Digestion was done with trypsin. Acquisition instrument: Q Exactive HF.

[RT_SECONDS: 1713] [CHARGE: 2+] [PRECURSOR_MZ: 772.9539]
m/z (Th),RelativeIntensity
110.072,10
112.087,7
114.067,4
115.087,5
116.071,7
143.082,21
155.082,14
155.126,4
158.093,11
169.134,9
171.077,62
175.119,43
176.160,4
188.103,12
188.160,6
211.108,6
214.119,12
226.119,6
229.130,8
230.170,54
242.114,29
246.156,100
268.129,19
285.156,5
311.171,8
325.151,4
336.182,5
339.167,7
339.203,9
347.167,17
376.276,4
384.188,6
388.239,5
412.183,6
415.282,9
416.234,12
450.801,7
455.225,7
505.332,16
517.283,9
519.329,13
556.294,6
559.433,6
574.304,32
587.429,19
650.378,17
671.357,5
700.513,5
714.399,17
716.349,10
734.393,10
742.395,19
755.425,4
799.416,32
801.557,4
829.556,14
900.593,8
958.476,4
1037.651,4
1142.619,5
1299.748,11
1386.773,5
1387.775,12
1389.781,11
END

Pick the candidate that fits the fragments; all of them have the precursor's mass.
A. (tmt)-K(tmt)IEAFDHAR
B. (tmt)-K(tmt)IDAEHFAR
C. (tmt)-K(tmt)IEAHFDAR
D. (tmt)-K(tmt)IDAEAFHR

It is C, (tmt)-K(tmt)IEAHFDAR. Ion types: b and y; matched: 11 for A, 7 for B, 13 for C and 4 for D.

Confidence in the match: 99%
Assigned peaks:
imm H 110.07
imm R-NH3 112.09
y1-NH3 158.09
y1 175.12
y2-NH3 229.13
whole tag 230.17
y2 246.16
b4 2+ 450.80
b5 2+ 519.33
a1 559.43
b1 587.43
b7 2+ 650.38
b2 700.51
y6 716.35
a3 801.56
b3 829.56
b4 900.59
y8 958.48
b5 1037.65
b7 1299.75